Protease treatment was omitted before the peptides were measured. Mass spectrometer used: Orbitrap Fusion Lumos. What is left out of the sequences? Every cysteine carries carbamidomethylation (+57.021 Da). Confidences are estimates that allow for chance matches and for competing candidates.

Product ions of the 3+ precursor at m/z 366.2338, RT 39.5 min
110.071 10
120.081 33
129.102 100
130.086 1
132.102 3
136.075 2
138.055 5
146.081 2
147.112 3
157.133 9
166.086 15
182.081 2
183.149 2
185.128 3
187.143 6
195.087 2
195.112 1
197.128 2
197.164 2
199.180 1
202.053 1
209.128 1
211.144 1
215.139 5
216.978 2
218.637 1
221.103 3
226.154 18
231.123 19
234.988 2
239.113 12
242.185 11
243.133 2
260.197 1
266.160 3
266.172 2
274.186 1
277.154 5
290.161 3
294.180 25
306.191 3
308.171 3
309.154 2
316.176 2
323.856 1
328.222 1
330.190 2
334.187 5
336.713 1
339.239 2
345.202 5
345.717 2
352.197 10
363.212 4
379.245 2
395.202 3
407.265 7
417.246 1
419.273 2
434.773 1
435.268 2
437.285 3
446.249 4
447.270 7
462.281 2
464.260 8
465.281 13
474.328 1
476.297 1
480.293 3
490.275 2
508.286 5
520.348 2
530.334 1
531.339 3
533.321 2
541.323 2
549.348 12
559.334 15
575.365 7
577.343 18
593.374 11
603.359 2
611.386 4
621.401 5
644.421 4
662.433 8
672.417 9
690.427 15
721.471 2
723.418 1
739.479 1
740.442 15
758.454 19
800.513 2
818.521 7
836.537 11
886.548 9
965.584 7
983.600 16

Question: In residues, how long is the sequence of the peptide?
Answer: 9 residues long.

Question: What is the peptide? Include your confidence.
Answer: LPKHTIIKF (secure, 99%)

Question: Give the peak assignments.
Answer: 166.086 y1; 294.180 y2; 407.265 y3; 520.348 y4; 621.401 y5; 758.454 y6; 886.548 y7; 983.600 y8; 211.144 b2; 339.239 b3; 476.297 b4; 577.343 b5; 690.427 b6; 345.717 b6 2+; 277.154 y2-NH3; 740.442 y6-H2O; 434.773 y7-H2O 2+; 435.268 y7-NH3 2+; 965.584 y8-H2O; 559.334 b5-H2O; 672.417 b6-H2O; 336.713 b6-H2O 2+; 183.149 a2; 549.348 a5; 662.433 a6; 328.222 internal TII; 334.187 internal HTI-H2O; 352.197 internal HTI; 363.212 internal PKH; 464.260 internal PKHT; 465.281 internal HTII; 480.293 internal KHTI; 110.071 immonium H; 120.081 immonium F